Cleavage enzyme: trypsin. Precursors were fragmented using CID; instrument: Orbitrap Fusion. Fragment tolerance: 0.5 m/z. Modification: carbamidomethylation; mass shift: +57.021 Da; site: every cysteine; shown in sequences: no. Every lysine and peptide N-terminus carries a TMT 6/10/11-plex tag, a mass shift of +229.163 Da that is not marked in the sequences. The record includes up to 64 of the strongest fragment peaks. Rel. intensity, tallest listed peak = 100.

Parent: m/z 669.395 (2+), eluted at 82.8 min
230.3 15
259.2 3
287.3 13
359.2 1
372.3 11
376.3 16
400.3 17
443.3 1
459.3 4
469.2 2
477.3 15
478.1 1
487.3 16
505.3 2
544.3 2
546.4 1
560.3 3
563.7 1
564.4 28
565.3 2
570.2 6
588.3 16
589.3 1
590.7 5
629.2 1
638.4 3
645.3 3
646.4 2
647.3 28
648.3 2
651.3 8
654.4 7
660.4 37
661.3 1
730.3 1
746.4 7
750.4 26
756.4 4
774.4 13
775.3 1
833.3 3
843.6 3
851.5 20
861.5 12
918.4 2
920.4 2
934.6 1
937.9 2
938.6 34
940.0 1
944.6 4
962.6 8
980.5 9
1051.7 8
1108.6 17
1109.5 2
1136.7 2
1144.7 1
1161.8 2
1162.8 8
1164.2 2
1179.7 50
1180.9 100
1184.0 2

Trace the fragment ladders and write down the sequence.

The precursor's neutral mass is 1336.775 Da, given m/z 669.395 and charge 2+.

y ladder, read from the C-terminal end, beginning with water plus a proton (19.018):
y1 376.3: +357.3 = K(+229.16)
y2 477.3: +101.0 = T
y3 564.4: +87.1 = S
y4 750.4: +186.0 = W
y5 851.5: +101.1 = T
y6 938.6: +87.1 = S
y7 1051.7: +113.1 = L/I
MH+ exceeds the last y ion by 286.1, corresponding to G with the terminal +229.16

b series, read from the N-terminus, starting from a proton (1.007):
b1 287.3: +286.3 = G with the terminal +229.16
b2 400.3: +113.0 = L/I
b3 487.3: +87.0 = S
b4 588.3: +101.0 = T
b5 774.4: +186.1 = W
b6 861.5: +87.1 = S
b7 962.6: +101.1 = T
From the last b ion to the whole peptide (MH+ - H2O): 357.2 = K(+229.16)

With a calculated mass of 1336.776 Da, GLSTWSTK is the matched peptide. Note that the steps do not separate L from I.

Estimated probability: 99%
Peak annotations: 259.2 a1, 287.3 b1, 372.3 a2, 376.3 y1, 400.3 b2, 477.3 y2, 487.3 b3, 560.3 a4, 564.4 y3, 565.3 y3+i, 570.2 b4-H2O, 588.3 b4, 589.3 b4+i, 660.4 precursor-H2O(2+), 746.4 a5, 750.4 y4, 756.4 b5-H2O, 774.4 b5, 775.3 b5+i, 843.6 b6-H2O, 851.5 y5, 861.5 b6, 938.6 y6, 944.6 b7-H2O, 962.6 b7, 1051.7 y7